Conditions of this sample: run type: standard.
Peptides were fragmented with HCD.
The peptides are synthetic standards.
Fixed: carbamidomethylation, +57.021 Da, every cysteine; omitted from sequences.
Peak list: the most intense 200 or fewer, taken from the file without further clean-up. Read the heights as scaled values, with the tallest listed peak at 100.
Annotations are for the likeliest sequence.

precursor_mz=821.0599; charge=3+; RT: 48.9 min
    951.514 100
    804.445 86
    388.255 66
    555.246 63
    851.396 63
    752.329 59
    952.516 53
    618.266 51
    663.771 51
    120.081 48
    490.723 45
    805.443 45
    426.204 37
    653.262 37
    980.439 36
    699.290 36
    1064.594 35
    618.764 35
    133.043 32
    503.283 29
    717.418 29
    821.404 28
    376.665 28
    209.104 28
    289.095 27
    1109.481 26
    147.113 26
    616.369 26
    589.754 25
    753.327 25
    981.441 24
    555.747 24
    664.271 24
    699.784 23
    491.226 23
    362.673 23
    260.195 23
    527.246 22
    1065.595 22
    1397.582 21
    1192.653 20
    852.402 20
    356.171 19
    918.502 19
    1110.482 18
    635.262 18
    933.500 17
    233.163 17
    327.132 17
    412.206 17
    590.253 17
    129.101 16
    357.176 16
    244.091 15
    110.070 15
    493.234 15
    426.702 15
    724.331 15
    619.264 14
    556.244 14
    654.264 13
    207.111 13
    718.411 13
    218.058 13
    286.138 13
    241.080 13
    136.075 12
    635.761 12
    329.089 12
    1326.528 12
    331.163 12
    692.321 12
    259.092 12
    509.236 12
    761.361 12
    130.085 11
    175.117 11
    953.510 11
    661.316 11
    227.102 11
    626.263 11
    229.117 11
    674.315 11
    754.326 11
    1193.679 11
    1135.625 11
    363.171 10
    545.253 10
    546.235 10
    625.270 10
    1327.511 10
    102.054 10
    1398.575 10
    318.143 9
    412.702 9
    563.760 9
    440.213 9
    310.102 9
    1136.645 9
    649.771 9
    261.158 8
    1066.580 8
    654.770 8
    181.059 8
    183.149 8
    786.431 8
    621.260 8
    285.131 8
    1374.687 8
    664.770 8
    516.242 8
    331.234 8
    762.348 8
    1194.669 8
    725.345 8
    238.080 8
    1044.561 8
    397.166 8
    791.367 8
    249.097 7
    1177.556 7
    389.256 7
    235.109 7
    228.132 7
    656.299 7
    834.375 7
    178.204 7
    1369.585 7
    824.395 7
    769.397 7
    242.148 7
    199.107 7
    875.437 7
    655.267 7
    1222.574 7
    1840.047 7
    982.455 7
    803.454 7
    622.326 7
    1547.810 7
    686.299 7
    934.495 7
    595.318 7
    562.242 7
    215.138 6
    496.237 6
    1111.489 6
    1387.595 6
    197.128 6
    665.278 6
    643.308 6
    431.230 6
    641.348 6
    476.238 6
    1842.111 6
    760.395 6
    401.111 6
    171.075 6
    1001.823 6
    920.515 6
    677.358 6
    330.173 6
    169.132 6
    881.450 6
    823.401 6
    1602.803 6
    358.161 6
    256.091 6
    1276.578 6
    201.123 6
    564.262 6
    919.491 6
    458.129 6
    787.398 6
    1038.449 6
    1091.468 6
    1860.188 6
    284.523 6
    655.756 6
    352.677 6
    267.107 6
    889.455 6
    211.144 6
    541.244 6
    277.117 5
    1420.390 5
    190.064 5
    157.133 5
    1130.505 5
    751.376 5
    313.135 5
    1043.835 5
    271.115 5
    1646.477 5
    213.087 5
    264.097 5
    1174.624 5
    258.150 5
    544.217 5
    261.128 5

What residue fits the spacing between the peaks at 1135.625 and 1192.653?
Between the peaks lies a gap of 57.028, matching glycine (G), for which the residue mass is 57.021.

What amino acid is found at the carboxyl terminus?
It is lysine (K).

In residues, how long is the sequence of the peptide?
Its length is 22 residues.

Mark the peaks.
951.514  y(9)
804.445  y(8)
388.255  y(4)
555.246  b(9)(2+)
851.396  b(7)
752.329  b(6)
952.516  y(9) M+1
663.771  b(11)(2+)
120.081  imm. F
490.723  b(8)(2+)
805.443  y(8) M+1
426.204  b(7)(2+)
653.262  b(5)
980.439  b(8)
699.290  b(12)(2+)
1064.594  y(10)
133.043  imm. C(cam)
503.283  y(5)
717.418  y(7)
376.665  b(6)(2+)
209.104  b(2)
289.095  internal CGA
1109.481  b(9)
147.113  y(1)
616.369  y(6)
753.327  b(6) M+1
981.441  b(8) M+1
555.747  b(9)(2+) M+1
664.271  b(11)(2+) M+1
491.226  b(8)(2+) M+1
260.195  y(2)
1065.595  y(10) M+1
1397.582  b(12)
1192.653  y(12)
852.402  b(7) M+1
356.171  b(3)
1110.482  b(9) M+1
635.262  b(10)(2+)
933.500  y(9)-H2O
233.163  internal LF-CO
327.132  b(5)(2+)
129.101  y(1)-H2O
357.176  internal LDGA
244.091  internal DGA
110.070  imm. H
493.234  b(4)
426.702  b(7)(2+) M+1
724.331  a(6)
556.244  b(9)(2+) M+2
654.264  b(5) M+1
207.111  internal FS-CO
218.058  internal CG
286.138  internal LDG
241.080  internal EE-H2O
635.761  b(10)(2+) M+1
1326.528  b(11)
259.092  internal EE
130.085  y(1)-NH3
626.263  b(10)-H2O(2+)
229.117  internal VE
754.326  b(6) M+2
1135.625  y(11)
546.235  b(9)-H2O(2+)
625.270  a(5)
102.054  imm. E
1398.575  b(12) M+1
261.158  internal LF
786.431  y(8)-H2O
664.770  b(11)(2+) M+2
331.234  y(3)
397.166  internal HCV
389.256  y(4) M+1
235.109  internal FS
1369.585  a(12)
242.148  internal GAL
655.267  b(5) M+2
215.138  internal TL
496.237  internal HCVV
1111.489  b(9) M+2
197.128  internal TL-H2O
823.401  a(7)
358.161  internal VEE
201.123  internal VE-CO
1091.468  b(9)-H2O
190.064  internal CG-CO

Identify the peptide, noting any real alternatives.
AHFHCVVEECGALFSTLDGAIK
Assignment confidence: firm, 99%